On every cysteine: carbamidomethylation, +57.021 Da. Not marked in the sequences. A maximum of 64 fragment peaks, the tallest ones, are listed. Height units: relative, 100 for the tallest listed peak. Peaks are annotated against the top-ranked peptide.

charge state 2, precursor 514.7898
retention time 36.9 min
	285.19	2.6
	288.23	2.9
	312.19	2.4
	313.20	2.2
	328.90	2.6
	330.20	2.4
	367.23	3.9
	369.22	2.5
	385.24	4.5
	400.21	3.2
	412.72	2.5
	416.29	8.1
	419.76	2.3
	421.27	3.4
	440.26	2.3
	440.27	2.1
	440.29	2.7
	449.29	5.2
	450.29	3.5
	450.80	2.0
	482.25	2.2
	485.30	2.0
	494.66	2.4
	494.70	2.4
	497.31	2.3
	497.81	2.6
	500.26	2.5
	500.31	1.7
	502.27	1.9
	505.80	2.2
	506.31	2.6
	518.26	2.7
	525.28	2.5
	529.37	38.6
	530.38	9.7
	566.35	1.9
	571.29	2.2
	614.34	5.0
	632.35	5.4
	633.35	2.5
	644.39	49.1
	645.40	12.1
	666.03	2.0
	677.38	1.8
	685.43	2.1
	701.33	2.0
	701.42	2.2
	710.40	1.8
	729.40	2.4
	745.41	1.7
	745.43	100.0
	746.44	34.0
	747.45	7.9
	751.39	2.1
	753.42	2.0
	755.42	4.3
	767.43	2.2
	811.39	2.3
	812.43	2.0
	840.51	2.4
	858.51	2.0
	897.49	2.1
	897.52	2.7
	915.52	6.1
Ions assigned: y2 +RL (288.23); y3 +Q (416.29); y4 +L (529.37); y5 +D (644.39); y6 +T (745.43); y7 +L (858.51); y8 +G (915.52); b4 (385.24); b5 +D (500.26); b8 +LQR (897.49); y7-18 (840.51); b4-18 (367.23); b5-18 (482.25); y4+i (530.38); y5+i (645.40); y6+i (746.44)
Proposed peptide: [Acetyl]-AGLTDLQRL [0.99]
PTMs: acetylation on the N-terminus
Elemental formula: C44H77N13O15
Precursor mass error: -1.1 ppm
Intensity explained: 69%
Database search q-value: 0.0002
Neutral mass: 1027.565 Da
Order taken from the database: none

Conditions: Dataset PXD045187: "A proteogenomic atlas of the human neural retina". Sample source (organism): Homo sapiens. Digestion was done with chymotrypsin. Instrument of acquisition: timsTOF Pro 2. Low-resolution MS/MS; allow 0.5 m/z on fragment masses.